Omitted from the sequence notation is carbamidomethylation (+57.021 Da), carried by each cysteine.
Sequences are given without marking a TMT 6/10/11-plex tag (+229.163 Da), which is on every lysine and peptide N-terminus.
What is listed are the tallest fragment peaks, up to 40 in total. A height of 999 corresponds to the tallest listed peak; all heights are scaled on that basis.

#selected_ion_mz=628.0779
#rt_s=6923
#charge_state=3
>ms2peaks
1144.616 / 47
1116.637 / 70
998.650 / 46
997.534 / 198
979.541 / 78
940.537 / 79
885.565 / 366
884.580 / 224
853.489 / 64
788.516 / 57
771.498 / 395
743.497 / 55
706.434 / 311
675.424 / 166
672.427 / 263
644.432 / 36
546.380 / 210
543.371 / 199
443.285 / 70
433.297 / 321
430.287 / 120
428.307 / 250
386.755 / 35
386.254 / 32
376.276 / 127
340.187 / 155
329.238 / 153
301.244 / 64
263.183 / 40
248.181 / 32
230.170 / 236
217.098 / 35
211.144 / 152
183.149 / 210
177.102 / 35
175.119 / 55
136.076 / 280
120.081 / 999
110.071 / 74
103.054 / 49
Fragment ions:
- 376.276: y1 +K
- 433.297: y2 +G
- 546.380: y3 +I
- 675.424: y4 +E
- 788.516: y5 +L
- 885.565: y6 +P
- 443.285: y6^2
- 998.650: y7 +L
- 329.238: b1 +V
- 428.307: b2 +V
- 672.427: b4 +PF
- 771.498: b5 +V
- 884.580: b6 +L
- 301.244: a1
- 644.432: a4
- 183.149: LP-CO internal
- 211.144: LP internal
- 340.187: PLE internal
- 120.081: imm F
- 230.170: intact tag
Candidate peptides:
#1 VVPFVLLPLEIGK: 99%
Modified residues: only the fixed ones
Formula: C87[13C]8H158N16[15N]2O20
Theoretical neutral mass: 1881.2109 Da
Error: +0.5 ppm
Intensity explained: 70%
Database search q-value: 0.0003
Source protein: Complement C3 (LOC528040, E1B805)
Position in protein: 897-909
Taxon: Bos taurus
Neutral mass: 1881.212 Da
Residues whose order the peaks leave open: P3-F4

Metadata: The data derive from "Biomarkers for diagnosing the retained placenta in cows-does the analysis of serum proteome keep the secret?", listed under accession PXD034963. The origin of the sample is Bos taurus. Proteins were digested with trypsin. Recorded on Q Exactive.